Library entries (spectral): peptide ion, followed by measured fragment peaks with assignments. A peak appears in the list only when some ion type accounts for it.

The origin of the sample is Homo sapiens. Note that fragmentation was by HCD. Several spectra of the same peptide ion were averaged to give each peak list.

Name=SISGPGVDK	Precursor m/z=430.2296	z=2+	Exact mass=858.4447
# MZ, I(rel), assignment
127.087, 1, internal GP-28
129.102, 8, y1-18
130.086, 4, y1-17
147.113, 6, y1
155.081, 3, internal GP
173.129, 100, a2
201.123, 11, b2
254.150, 2, internal PGV
258.145, 2, y5^2
262.140, 9, y2
299.135, 6, internal SGPG
361.208, 3, y3
369.177, 9, internal PGVD
418.229, 2, y4
497.273, 1, y5-18
515.284, 13, y5
572.304, 7, y6
641.323, 2, y7-18
659.336, 42, y7
Match probability: 99%

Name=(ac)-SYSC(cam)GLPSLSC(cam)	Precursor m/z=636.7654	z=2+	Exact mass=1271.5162
# MZ, I(rel), assignment
133.042, 13, imm(C(cam))
136.075, 49, imm(Y)
167.081, 6, internal PS-18
173.128, 11, internal SL-28
179.048, 67, y1
183.112, 3, internal SL-18
185.091, 7, internal PS
201.122, 7, internal SL
218.058, 3, internal C(cam)G
248.069, 11, y2-18
266.079, 79, y2
275.102, 32, b2-18
280.165, 13, internal LPS-18
293.112, 10, b2
298.175, 12, internal LPS
305.090, 8, internal SC(cam)G
331.142, 7, internal C(cam)GL
352.149, 6, a3
362.134, 17, b3-18
379.162, 14, y3
380.144, 29, b3
385.207, 22, internal PSLS
418.174, 7, internal SC(cam)GL
466.196, 3, y4
468.153, 4, internal YSC(cam)G
522.164, 9, b4-18
540.174, 4, b4
545.238, 16, y5-18
563.248, 100, y5
579.185, 9, b5-18
597.196, 30, b5
676.333, 5, y6
692.269, 7, b6-18
710.280, 9, b6
715.343, 5, y7-18
893.383, 3, y8
Match probability: 99%

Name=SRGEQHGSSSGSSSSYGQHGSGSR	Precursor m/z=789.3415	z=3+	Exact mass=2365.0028
# MZ, I(rel), assignment
319.175, 16, y3
376.677, 30, b7^2
393.187, 17, y8^2
420.193, 27, b8^2
463.227, 88, y5
474.718, 22, y9^2
558.264, 34, b5
561.746, 20, y11^2
570.246, 44, b12-18^2
579.251, 23, b12^2
600.286, 64, y6
605.262, 22, y12^2
613.759, 32, b13-18^2
657.278, 24, b14-18^2
695.321, 35, b6
700.794, 42, b15-18^2
728.339, 24, y7
783.338, 77, prec-18^3
785.365, 100, y8
883.872, 20, b18^2
948.427, 44, y9
1035.457, 45, y10
1122.490, 38, y11
1209.521, 32, y12
1296.561, 16, y13
Match probability: 99%

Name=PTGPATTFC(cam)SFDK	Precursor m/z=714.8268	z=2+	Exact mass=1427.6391
# MZ, I(rel), assignment
120.081, 23, imm(F)
127.087, 24, internal GP-28
129.102, 22, y1-18
130.087, 16, y1-17
133.043, 12, imm(C(cam))
141.102, 13, internal PA-28
147.113, 27, y1
155.082, 29, internal GP
169.098, 16, internal PA
171.113, 100, a2
181.097, 28, b2-18
199.108, 44, b2
226.119, 25, internal GPA
238.119, 55, b3-18
244.130, 6, y2-18
248.070, 8, internal C(cam)S
252.135, 16, internal PAT-18
256.130, 30, b3
262.140, 36, y2
270.145, 11, internal PAT
308.107, 9, internal FC(cam)
327.167, 15, internal TGPA
353.183, 7, b4
377.129, 7, internal FC(cam)S-18
395.139, 7, internal FC(cam)S
396.225, 10, a5
406.210, 7, b5-18
409.157, 5, internal TFC(cam)
409.209, 22, y3
424.220, 9, b5
496.241, 40, y4
507.258, 8, b6-18
510.166, 15, internal C(cam)SFD
525.268, 4, b6
578.262, 15, y10-18^2
587.268, 20, y10^2
606.773, 6, y11-18^2
608.305, 5, b7-18
615.779, 6, y11^2
656.272, 55, y5
803.341, 50, y6
904.389, 57, y7
987.427, 5, y8-18
1005.437, 63, y8
1058.464, 5, y9-18
1076.474, 31, y9
1173.526, 30, y10
1212.537, 5, y11-18
1230.548, 55, y11
1331.596, 25, y12
Match probability: 99%